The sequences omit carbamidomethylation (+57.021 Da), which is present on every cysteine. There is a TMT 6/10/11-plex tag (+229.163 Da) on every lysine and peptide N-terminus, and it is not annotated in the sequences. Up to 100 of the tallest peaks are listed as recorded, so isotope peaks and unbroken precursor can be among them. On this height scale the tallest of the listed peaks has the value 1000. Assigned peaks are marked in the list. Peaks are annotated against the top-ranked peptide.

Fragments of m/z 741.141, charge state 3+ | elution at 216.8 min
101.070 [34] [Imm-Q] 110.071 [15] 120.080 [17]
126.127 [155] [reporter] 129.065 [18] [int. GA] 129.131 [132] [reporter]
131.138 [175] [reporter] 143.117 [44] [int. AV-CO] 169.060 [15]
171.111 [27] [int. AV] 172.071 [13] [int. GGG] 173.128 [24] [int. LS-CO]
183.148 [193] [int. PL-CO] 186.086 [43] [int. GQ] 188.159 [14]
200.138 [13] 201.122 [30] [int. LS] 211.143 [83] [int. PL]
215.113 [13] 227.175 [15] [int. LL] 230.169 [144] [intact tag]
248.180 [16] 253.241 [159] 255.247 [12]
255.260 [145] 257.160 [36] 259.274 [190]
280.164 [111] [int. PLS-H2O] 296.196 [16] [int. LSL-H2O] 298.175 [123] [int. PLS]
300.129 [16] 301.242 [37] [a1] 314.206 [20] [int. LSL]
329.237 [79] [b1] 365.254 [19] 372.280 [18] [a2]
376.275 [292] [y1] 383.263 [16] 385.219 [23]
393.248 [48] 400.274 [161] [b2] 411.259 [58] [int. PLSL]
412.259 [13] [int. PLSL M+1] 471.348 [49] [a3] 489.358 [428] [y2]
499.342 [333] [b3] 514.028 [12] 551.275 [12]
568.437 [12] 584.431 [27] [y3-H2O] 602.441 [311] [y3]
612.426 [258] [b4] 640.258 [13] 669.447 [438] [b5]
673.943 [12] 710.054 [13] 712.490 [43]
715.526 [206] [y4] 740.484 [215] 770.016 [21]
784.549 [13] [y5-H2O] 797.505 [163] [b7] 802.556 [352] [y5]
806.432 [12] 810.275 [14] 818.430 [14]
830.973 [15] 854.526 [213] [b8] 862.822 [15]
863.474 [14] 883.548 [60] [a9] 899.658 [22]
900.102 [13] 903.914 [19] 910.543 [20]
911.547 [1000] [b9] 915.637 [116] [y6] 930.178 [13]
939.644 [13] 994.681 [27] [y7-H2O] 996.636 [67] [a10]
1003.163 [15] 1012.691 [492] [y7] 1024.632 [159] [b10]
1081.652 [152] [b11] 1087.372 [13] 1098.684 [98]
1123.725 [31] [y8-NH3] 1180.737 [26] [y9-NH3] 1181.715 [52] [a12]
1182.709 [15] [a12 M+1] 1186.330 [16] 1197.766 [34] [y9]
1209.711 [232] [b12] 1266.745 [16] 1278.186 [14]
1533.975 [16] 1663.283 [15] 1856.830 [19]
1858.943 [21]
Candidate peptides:
#1 VAVLGAGGGIGQPLSLLLK 99%
Elemental formula: C97[13C]8H183N23[15N]2O26 | Monoisotopic mass: 2220.3975 Da | Explained intensity: 83% | Bonds covered: 17 of 18 | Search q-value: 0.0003 | Protein match: Malate dehydrogenase (MGAL_10B042068, A0A8B6C2Y2) | Protein positions: 31-49 | Protein's organism: Mytilus galloprovincialis | Precursor neutral mass: 2220.401 Da | Residues the ladder does not order: A6-G7

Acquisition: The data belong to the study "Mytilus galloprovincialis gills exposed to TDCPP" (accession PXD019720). Species sampled: Mytilus galloprovincialis. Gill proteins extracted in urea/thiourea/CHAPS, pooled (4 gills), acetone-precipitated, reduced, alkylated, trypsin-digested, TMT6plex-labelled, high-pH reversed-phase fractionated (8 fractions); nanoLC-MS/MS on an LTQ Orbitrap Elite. Experimental condition: run type: fraction series; material: gills; mixed conditions: control, solvent control (acetone) and TDCPP 10 µg/L at 7 and 28 days; extract: high pH reversed-phase peptide fraction; fraction: fraction 8. Peptides were generated by digestion with trypsin. Acquisition instrument: LTQ Orbitrap Elite.